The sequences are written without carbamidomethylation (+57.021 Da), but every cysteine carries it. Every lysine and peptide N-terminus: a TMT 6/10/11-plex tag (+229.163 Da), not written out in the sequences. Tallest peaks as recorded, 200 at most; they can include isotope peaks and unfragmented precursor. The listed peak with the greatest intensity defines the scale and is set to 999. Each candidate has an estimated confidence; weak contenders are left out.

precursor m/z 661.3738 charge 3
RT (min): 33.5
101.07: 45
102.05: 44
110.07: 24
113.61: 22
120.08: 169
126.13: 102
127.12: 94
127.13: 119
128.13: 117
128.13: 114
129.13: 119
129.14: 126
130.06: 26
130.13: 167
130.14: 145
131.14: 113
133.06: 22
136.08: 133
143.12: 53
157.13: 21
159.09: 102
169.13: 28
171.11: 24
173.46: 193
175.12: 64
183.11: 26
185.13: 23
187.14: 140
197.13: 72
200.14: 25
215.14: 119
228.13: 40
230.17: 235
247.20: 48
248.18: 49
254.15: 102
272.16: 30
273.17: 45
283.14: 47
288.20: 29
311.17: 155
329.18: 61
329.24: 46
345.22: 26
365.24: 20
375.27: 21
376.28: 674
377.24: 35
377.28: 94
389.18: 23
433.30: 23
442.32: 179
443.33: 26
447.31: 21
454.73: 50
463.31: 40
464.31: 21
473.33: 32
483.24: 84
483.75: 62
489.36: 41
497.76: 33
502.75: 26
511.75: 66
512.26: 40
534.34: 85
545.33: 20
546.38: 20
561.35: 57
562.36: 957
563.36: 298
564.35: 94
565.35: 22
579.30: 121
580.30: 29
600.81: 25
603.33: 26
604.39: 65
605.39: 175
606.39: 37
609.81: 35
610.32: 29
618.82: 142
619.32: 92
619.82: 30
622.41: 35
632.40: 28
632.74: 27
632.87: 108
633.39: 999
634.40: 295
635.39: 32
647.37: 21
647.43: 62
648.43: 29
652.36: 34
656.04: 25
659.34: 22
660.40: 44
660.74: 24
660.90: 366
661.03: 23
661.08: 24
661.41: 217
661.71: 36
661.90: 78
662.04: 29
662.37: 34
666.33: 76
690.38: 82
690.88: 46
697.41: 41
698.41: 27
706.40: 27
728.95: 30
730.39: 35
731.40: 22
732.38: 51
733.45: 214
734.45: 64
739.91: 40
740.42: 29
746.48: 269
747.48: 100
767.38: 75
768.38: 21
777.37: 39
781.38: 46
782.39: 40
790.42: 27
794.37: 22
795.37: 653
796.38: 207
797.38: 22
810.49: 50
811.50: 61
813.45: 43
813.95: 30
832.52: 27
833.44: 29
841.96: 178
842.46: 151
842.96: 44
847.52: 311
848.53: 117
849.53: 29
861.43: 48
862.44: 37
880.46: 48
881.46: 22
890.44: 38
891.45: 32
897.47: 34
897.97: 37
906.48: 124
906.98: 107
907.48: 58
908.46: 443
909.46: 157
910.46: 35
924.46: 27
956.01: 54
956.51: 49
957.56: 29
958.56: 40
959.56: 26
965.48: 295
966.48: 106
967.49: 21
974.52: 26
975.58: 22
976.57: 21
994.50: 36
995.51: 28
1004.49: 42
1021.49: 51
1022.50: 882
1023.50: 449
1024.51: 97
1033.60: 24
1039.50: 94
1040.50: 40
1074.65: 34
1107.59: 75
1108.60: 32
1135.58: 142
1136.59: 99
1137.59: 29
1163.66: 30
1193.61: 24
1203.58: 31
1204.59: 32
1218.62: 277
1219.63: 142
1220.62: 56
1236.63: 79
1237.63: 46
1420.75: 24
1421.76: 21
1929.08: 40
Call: FSDSEIGGITIAWK (0.99)
Chemical formula: C86[13C]8H146N18[15N]2O26 | Theoretical neutral mass: 1981.0926 Da | Bonds covered: 12 of 13 | Precursor neutral mass: 1981.100 Da
Fragment ions: 376.28 = y1, 562.36 = y2, 633.39 = y3, 746.48 = y4, 847.52 = y5, 1074.65 = y8, 377.24 = b1, 579.30 = b3, 666.33 = b4, 795.37 = b5, 908.46 = b6, 965.48 = b7, 1022.50 = b8, 1135.58 = b9, 1236.63 = b10, 1420.75 = b12, 545.33 = y2-NH3, 273.17 = y2-NH3 2+, 777.37 = b5-H2O, 890.44 = b6-H2O, 1004.49 = b8-H2O, 1218.62 = b10-H2O, 767.38 = a5, 880.46 = a6, 994.50 = a8, 1107.59 = a9, 143.12 = int. IG-CO, 157.13 = int. IA-CO, 171.11 = int. IG, 185.13 = int. IA, 187.14 = int. IT-CO, 197.13 = int. IT-H2O, 215.14 = int. IT, 228.13 = int. IGG, 254.15 = int. GIT-H2O, 272.16 = int. GIT, 329.18 = int. GGIT, 102.05 = imm(E), 120.08 = imm(F), 159.09 = imm(W), 230.17 = cleaved tag, 126.13 = tag reporter, 127.12 = tag reporter, 127.13 = tag reporter, 128.13 = tag reporter, 128.13 = tag reporter, 129.13 = tag reporter, 129.14 = tag reporter, 130.13 = tag reporter, 130.14 = tag reporter, 131.14 = tag reporter, 377.28 = y1 isotope, 563.36 = y2 isotope, 580.30 = b3 isotope, 634.40 = y3 isotope, 747.48 = y4 isotope, 768.38 = a5 isotope, 796.38 = b5 isotope, 797.38 = b5 2nd isotope, 848.53 = y5 isotope, 849.53 = y5 2nd isotope, 881.46 = a6 isotope, 891.45 = b6-H2O isotope, 909.46 = b6 isotope, 910.46 = b6 2nd isotope, 966.48 = b7 isotope, 967.49 = b7 2nd isotope, 995.51 = a8 isotope, 1023.50 = b8 isotope, 1024.51 = b8 2nd isotope, 1108.60 = a9 isotope, 1136.59 = b9 isotope, 1137.59 = b9 2nd isotope, 1219.63 = b10-H2O isotope, 1220.62 = b10-H2O 2nd isotope, 1237.63 = b10 isotope, 1421.76 = b12 isotope

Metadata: Organism of origin: Homo sapiens. Protease used: trypsin. The fragmentation method was HCD, and the measurements were made on Orbitrap Fusion.